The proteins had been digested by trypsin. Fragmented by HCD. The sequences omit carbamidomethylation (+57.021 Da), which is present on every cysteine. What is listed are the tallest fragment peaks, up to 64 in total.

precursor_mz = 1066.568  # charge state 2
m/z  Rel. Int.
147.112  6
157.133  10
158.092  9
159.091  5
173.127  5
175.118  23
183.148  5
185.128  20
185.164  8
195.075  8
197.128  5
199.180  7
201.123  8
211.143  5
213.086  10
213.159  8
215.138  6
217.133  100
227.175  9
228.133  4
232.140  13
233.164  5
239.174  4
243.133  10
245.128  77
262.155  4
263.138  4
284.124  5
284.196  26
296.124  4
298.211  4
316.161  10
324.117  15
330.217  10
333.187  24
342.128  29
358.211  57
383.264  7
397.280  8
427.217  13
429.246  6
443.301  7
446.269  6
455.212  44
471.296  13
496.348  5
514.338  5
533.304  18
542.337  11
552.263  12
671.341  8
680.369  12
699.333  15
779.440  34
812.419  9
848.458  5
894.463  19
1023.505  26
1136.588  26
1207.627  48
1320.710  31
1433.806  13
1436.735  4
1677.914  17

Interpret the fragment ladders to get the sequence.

Precursor record: m/z 1066.568 | charge 2+ | neutral mass 2131.121 Da.

y ladder, read from the C-terminal end, beginning with water plus a proton (19.018):
y1 175.118: +156.100 = R
y2 232.140: +57.022 = G
y3 333.187: +101.047 = T
y4 446.269: +113.082 = L/I
y5 533.304: +87.035 = S
y6 680.369: +147.065 = F
y7 779.440: +99.071 = V
y8 894.463: +115.023 = D
y9 1023.505: +129.042 = E
y10 1136.588: +113.083 = L/I
y11 1207.627: +71.039 = A
y12 1320.710: +113.083 = L/I
y13 1433.806: +113.096 = L/I
y15 1677.914: +244.108 = maybe F + P, or L/I + M, or M(+15.99) + P; order not shown
Remaining mass between the last y ion and MH+: 454.21 = an unresolved gap

b series | from N-terminus | start H+ (1.007):
b2 213.086: +212.079 = maybe D + P; order not shown
b3 342.128: +129.042 = E
b4 455.212: +113.084 = L/I
b5 552.263: +97.051 = P
b6 699.333: +147.070 = F
b7 812.419: +113.086 = L/I

That gives {212.079}ELPFLLALEDVFSLTGR; these steps do not settle the rest. L is written for L/I.

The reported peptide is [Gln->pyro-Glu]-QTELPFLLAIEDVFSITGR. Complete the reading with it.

- [Gln->pyro-Glu]-QT: calculated 212.080, observed 212.079
Peptide mass: 2131.120 Da (calculated).

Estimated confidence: 0.99
Fragment assignments:
- 217.133: int(PF-CO)
- 245.128: int(PF)
- 358.211: int(LPF)
- 1207.627: y11+
- 455.212: b4+
- 779.440: y7+
- 1320.710: y12+
- 342.128: b3+
- 1023.505: y9+
- 1136.588: y10+
- 333.187: y3+
- 175.118: y1+
- 185.128: int(LA)
- 894.463: y8+
- 533.304: y5+
- 1677.914: y15+
- 324.117: b3-H2O+
- 699.333: b6+
- 1433.806: y13+
- 427.217: a4+
- 471.296: int(LPFL)
- 232.140: y2+
- 680.369: y6+
- 552.263: b5+
- 213.086: b2+
- 243.133: int(EL)
- 157.133: int(LA-CO)
- 316.161: y3-NH3+
- 158.092: y1-NH3+
- 227.175: int(LL)
- 812.419: b7+
- 671.341: a6+
- 195.075: b2-H2O+
- 201.123: int(SI)
- 199.180: int(LL-CO)
- 446.269: y4+
- 429.246: y4-NH3+
- 215.138: int(IT)
- 211.143: int(LP)
- 183.148: int(LP-CO)
- 173.127: int(SI-CO)
- 197.128: int(IT-H2O)
- 298.211: int(LLA)